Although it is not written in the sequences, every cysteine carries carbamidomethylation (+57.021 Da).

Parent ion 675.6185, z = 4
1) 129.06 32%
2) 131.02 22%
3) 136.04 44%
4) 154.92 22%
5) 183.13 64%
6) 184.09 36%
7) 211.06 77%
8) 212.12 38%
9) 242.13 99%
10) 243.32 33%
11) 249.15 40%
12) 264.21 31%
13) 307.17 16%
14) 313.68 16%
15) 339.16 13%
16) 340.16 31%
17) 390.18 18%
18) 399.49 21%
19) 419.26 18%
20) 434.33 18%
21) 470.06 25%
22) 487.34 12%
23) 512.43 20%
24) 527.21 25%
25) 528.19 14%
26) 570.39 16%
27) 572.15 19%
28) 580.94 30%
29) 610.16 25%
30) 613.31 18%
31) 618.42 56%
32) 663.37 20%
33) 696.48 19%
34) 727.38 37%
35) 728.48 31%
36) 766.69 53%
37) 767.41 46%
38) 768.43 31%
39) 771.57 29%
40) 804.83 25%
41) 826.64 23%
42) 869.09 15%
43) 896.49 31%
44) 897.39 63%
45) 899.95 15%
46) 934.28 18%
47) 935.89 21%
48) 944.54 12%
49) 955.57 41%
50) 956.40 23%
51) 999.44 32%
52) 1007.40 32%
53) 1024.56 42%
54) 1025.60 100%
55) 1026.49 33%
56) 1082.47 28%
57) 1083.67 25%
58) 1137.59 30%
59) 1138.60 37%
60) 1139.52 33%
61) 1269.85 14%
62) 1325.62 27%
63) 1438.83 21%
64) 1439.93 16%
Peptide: IQYISPGAFNGLIELKEVSLHTNR (confidence 99%)
Modified residues: none
Formula: C122H195N33O36
Calculated monoisotopic mass: 2698.4442 Da
Backbone bonds with an ion: 10 of 23
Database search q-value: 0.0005
From protein: Leucine-rich repeat-containing protein 15 isoform X1 (lrrc15, A0AC58JSK9)
Protein positions: 324-347
Protein's organism: Danio rerio
Fragment ions: Imm-Y 136.04, b2 242.13, y4++ 264.21, y3 390.18, y4 527.21, y11++ 663.37, y6 727.38, y14++ or b22+++ 804.83, y7 826.64, y16++ 935.89, y8 955.57, y8 M+1 956.40, y18++ 999.44, y11 1325.62, y12 1438.83, y12 M+1 1439.93

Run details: The sample was obtained from Danio rerio. Digested with trypsin. Fragment spectra were generated by HCD and measured on LTQ Orbitrap. Low-resolution MS/MS; allow 0.5 m/z on fragment masses.